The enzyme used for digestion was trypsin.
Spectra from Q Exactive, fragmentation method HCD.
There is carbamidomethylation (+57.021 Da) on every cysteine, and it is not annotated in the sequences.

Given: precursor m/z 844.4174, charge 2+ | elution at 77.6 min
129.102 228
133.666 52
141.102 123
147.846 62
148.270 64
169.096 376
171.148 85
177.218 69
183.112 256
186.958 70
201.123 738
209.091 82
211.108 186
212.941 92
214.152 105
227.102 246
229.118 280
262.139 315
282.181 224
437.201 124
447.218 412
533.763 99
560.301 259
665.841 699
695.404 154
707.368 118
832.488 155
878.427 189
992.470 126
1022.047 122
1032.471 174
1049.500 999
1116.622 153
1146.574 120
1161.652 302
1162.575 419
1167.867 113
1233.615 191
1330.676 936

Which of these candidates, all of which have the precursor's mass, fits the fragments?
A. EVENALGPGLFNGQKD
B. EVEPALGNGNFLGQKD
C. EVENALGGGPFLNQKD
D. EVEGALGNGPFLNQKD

B, EVEPALGNGNFLGQKD. A count of matched b and y ions gives 6 for A, 12 for B, 4 for C and 4 for D.

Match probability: 0.99
Annotated peaks:
y2	262.139
y4	447.218
y5	560.301
y6	707.368
y8	878.427
y9	992.470
y10	1049.500
y11	1162.575
y12	1233.615
y13	1330.676
y13 2+	665.841
b2	229.118
y10-NH3	1032.471
b2-H2O	211.108
b4-H2O	437.201
a2	201.123
internal PA-CO	141.102
internal PA	169.096
internal EP-H2O	209.091
internal EP	227.102
internal PAL	282.181